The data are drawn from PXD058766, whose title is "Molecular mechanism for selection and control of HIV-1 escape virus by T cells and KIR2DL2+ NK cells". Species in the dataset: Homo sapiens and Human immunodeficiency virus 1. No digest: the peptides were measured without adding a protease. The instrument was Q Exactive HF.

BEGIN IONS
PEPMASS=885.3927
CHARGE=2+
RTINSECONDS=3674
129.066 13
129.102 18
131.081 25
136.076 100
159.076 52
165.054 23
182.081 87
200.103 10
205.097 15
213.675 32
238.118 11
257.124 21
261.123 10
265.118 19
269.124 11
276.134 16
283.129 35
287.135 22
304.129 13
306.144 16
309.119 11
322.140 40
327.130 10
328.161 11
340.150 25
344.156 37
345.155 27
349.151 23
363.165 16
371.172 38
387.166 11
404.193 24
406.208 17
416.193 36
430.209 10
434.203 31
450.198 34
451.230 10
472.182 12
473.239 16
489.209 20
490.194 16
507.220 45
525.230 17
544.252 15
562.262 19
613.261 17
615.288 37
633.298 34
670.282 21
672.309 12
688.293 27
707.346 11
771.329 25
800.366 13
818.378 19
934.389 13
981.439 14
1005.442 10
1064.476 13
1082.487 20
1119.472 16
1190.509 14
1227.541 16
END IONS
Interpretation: SAFGAQAGQYTYGQGTY (99%)
Mass error: +0.9 ppm
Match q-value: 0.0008
Protein match: Probable ATP-dependent RNA helicase DDX17 (DDX17, Q92841)
Location: 624-640
Assignments: {"136.076": "Imm-Y", "182.081": "y1+", "159.076": "b2+", "507.220": "y5-H2O+", "322.140": "y3-H2O+", "344.156": "int GQGT", "615.288": "b7-H2O+", "416.193": "b5-H2O+", "283.129": "y2+", "633.298": "b7+", "450.198": "y4-H2O+", "434.203": "b5+", "688.293": "y6+", "345.155": "b4-H2O+", "340.150": "y3+", "771.329": "y7-H2O+", "131.081": "a2+", "404.193": "int FGAQ", "349.151": "int GQY", "287.135": "int QGT", "257.124": "int GAQ", "670.282": "y6-H2O+", "1082.487": "b11+", "265.118": "y2-H2O+", "818.378": "b9+", "562.262": "b6+", "406.208": "a5+", "525.230": "y5+", "276.134": "int AFG", "363.165": "b4+", "1119.472": "y10-H2O+", "1227.541": "b12-H2O+", "306.144": "b3+", "544.252": "b6-H2O+", "205.097": "int FG", "1190.509": "y11-H2O+", "981.439": "b10+", "800.366": "b9-H2O+", "1064.476": "b11-H2O+", "129.066": "int GA", "934.389": "y8-H2O+", "672.309": "b8-H2O+", "328.161": "int GAQA", "269.124": "int QGT-H2O", "200.103": "int AQ"}